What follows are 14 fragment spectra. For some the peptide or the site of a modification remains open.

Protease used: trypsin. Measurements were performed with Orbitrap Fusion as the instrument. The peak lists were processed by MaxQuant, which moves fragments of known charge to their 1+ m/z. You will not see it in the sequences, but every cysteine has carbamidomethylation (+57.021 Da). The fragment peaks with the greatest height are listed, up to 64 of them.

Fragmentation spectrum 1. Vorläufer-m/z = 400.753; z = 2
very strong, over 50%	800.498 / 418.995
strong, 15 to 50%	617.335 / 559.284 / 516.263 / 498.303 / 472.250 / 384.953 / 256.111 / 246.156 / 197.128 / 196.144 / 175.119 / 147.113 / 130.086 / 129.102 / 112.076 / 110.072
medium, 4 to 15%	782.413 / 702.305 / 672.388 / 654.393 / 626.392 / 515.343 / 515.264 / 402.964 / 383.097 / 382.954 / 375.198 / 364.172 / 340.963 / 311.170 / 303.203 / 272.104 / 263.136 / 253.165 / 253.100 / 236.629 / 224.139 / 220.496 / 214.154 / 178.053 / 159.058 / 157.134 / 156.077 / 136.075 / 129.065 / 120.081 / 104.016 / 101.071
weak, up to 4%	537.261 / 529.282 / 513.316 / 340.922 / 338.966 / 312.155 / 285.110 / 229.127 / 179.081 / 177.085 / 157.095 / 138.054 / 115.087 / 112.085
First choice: unassigned
Precursor neutral mass: 799.491 Da

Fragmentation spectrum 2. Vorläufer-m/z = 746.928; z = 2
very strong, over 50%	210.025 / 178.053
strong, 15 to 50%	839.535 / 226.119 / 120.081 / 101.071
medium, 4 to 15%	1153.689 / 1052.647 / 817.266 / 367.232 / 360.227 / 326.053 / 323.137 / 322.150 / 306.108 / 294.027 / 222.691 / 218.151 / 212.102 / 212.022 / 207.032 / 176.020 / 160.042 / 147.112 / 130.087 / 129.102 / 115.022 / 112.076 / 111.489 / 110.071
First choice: unassigned
Precursor neutral mass: 1491.841 Da

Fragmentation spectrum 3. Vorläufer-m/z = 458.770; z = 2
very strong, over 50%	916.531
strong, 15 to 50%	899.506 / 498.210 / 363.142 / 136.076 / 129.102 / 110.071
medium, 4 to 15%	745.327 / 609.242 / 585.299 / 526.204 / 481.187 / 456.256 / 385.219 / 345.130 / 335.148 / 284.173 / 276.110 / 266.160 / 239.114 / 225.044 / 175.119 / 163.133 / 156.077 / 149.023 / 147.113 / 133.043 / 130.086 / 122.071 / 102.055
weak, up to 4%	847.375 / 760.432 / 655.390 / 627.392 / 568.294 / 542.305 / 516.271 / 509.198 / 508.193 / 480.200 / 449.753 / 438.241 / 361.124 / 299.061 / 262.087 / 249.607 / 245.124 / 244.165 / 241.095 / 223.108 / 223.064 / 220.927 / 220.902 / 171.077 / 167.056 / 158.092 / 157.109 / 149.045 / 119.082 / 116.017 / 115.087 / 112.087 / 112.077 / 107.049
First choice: RLNSAISR [0.65]; else other [0.35]
Precursor neutral mass: 915.525 Da
Fragment annotation:
  916.531 precursor+
  175.119 y1+
  760.432 y7+
  112.087 imm R-NH3
  655.390 b6+
  245.124 y2-NH3+
  157.109 y1-H2O+
  158.092 y1-NH3+
  542.305 b5+
  627.392 a6+
  516.271 y5-NH3+

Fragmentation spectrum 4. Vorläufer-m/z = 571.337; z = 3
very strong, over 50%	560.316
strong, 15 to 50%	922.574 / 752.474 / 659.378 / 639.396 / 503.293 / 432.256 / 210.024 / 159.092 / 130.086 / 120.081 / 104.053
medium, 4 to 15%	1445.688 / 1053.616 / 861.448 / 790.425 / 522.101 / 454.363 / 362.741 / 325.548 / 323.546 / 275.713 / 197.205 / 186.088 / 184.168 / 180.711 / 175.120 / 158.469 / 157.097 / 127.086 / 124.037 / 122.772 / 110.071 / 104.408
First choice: not identified
Precursor neutral mass: 1710.989 Da

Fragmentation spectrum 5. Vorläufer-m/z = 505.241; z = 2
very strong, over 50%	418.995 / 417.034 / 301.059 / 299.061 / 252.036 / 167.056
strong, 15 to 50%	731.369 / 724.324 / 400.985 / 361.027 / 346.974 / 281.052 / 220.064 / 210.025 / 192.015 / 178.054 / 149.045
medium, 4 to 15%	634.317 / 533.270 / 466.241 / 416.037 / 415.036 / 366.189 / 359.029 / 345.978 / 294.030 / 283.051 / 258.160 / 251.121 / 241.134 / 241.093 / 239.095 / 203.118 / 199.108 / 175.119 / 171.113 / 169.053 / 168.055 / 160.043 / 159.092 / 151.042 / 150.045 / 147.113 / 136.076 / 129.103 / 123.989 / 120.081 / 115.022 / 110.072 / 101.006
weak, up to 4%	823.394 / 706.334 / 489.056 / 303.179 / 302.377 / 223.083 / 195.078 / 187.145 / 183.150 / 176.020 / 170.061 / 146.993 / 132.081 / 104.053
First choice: WVEEYAGR [0.70]; else other [0.30]
Precursor neutral mass: 1008.467 Da
Fragment annotation:
  724.324 y6+
  175.119 y1+
  159.092 imm W
  258.160 a2+
  136.076 imm Y
  466.241 y4+
  303.179 y3+
  823.394 y7+

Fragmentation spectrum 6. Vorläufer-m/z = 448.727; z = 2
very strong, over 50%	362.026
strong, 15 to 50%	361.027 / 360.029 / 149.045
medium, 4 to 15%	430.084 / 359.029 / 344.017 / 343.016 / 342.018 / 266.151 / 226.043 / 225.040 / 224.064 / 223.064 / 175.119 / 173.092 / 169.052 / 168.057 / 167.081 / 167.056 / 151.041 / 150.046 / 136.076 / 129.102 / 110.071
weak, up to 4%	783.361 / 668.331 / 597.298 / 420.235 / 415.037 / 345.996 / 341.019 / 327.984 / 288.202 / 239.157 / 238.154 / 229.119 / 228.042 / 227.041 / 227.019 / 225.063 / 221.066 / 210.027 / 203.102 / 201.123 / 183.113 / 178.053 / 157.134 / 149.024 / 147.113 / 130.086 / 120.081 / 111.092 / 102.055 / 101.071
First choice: LDAYTASR [0.60]; else other [0.40]
Precursor neutral mass: 895.439 Da
Fragment annotation:
  136.076 imm Y
  175.119 y1+
  229.119 b2+
  668.331 y6+
  201.123 a2+
  783.361 y7+
  597.298 y5+

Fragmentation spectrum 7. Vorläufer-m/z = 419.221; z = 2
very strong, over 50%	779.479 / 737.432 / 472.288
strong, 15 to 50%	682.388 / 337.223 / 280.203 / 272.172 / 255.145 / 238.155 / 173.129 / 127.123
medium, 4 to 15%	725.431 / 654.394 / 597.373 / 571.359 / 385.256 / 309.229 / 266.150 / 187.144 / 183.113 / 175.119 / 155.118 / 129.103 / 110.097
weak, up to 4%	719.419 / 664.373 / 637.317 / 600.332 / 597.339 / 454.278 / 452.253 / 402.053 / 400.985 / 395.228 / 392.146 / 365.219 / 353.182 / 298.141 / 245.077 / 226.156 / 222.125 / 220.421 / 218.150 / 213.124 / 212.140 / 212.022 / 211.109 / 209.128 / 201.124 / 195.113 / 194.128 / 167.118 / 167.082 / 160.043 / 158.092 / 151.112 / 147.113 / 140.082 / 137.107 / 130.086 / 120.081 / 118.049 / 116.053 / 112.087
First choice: no reliable match
Precursor neutral mass: 836.427 Da

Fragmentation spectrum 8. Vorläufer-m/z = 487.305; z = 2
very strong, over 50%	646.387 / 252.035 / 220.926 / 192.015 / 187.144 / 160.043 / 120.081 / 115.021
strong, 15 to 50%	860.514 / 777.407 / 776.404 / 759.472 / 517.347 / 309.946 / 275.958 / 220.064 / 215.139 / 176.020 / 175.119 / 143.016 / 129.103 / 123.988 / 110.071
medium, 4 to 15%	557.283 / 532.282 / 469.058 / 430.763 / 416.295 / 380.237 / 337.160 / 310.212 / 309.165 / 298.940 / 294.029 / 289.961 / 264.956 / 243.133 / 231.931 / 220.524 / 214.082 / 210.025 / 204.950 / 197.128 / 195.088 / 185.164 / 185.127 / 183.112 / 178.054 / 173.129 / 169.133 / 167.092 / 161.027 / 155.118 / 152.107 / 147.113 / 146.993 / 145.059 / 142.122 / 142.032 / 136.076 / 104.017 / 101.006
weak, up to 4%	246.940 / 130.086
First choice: LTIETIKR [0.95]
Intensity explained: 25%
Bonds covered: 6 of 7
Precursor neutral mass: 972.595 Da
Fragment annotation:
  187.144 a2+
  646.387 y5+
  759.472 y6+
  175.119 y1+
  215.139 b2+
  517.347 y4+
  860.514 y7+
  430.763 y7++
  197.128 b2-H2O+
  310.212 b3-H2O+
  416.295 y3+
  380.237 y6++

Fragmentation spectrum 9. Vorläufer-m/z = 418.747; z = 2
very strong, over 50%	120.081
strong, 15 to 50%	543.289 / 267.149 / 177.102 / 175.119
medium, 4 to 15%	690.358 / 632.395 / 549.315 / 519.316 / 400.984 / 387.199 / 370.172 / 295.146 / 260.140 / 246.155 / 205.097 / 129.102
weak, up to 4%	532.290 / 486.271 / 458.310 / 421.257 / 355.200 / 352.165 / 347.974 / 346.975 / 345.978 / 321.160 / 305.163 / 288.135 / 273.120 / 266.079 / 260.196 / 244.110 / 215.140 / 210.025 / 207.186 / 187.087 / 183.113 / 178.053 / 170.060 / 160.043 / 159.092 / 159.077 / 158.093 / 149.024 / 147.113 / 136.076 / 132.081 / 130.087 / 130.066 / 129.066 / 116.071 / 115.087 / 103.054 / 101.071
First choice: GFLTGTLK [0.35]; else other [0.65]
Precursor neutral mass: 835.479 Da
Fragment annotation:
  120.081 imm F
  177.102 a2+
  519.316 y5+
  632.395 y6+
  205.097 b2+
  129.102 y1-H2O+
  187.087 b2-H2O+
  147.113 y1+
  260.196 y2+
  130.087 y1-NH3+

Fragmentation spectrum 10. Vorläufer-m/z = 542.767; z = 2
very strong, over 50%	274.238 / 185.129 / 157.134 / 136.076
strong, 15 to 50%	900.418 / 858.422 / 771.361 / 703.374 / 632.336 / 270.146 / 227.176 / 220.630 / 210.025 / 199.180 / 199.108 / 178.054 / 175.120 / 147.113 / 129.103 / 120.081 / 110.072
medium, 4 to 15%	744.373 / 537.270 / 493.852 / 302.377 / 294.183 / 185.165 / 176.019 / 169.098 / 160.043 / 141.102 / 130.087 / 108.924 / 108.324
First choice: ALEAYDQFK [0.75]; else other [0.25]
Precursor neutral mass: 1083.519 Da
Fragment annotation:
  157.134 a2+
  136.076 imm Y
  185.129 b2+
  129.103 y1-H2O+
  120.081 imm F
  147.113 y1+
  900.418 y7+
  771.361 y6+
  294.183 y2+
  537.270 y4+
  130.087 y1-NH3+

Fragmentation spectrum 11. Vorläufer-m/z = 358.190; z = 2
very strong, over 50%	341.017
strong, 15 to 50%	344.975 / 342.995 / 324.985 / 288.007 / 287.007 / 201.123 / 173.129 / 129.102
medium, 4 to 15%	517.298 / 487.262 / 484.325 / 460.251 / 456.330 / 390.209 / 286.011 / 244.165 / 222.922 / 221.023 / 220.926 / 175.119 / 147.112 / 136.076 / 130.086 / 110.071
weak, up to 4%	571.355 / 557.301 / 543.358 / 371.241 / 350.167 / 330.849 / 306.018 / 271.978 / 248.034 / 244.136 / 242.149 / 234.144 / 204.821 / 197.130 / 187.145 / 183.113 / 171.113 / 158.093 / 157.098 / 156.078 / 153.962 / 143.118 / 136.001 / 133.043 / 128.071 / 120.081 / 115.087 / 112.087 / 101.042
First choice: no confident match
Precursor neutral mass: 714.365 Da

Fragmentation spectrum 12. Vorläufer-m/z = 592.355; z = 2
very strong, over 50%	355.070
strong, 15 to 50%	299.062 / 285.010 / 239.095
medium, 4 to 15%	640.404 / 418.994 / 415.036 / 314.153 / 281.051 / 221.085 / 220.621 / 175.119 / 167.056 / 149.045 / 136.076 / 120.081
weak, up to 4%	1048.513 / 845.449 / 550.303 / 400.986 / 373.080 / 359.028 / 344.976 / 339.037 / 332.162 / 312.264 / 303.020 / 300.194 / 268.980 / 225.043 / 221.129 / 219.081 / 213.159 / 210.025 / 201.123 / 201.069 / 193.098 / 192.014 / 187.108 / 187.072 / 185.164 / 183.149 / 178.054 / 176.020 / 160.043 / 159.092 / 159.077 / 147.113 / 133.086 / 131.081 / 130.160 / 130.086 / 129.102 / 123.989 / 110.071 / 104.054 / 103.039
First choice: unassigned
Precursor neutral mass: 1182.695 Da

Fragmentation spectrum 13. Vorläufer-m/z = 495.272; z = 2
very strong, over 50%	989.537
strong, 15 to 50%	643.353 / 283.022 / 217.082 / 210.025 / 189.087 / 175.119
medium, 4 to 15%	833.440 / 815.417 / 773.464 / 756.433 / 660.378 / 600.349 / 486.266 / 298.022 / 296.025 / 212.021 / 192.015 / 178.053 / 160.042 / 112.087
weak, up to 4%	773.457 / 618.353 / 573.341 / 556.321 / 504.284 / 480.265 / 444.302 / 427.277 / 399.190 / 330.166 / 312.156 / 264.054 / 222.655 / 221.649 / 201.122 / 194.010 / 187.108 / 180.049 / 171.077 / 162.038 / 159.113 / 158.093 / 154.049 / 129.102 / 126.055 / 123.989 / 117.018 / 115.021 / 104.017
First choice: SEISELRR [0.85]; else other [0.15]
Intensity explained: 61%
Bonds covered: 5 of 7
Precursor neutral mass: 988.529 Da
Fragment annotation:
  989.537 precursor+
  217.082 b2+
  175.119 y1+
  189.087 a2+
  643.353 y5-NH3+
  773.464 y6+
  756.433 y6-NH3+
  660.378 y5+
  815.417 b7+
  112.087 imm R-NH3
  486.266 precursor-H2O++
  330.166 b3+
  427.277 y3-NH3+
  556.321 y4-NH3+
  444.302 y3+
  312.156 b3-H2O+
  573.341 y4+
  158.093 y1-NH3+
  399.190 b4-H2O+

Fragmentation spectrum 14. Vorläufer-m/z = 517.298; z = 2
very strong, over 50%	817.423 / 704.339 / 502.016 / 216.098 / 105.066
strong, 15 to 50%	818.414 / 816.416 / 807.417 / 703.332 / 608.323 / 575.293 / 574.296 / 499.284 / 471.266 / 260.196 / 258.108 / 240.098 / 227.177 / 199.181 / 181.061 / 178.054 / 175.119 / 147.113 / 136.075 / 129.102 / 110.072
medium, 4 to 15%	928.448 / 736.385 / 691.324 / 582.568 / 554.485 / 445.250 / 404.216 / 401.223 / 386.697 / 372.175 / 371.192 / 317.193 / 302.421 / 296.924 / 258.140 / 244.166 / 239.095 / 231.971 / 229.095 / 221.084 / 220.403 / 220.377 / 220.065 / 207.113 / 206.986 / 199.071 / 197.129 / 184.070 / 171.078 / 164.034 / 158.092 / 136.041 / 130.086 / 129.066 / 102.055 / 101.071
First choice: LLAQHPQAR [0.85]; else other [0.15]
Intensity explained: 20%
Bonds covered: 5 of 8
Precursor neutral mass: 1032.581 Da
Fragment annotation:
  471.266 y4+
  175.119 y1+
  807.417 y7+
  199.181 a2+
  608.323 y5+
  110.072 imm H
  227.177 b2+
  101.071 imm Q
  158.092 y1-NH3+
  736.385 y6+
  404.216 y7++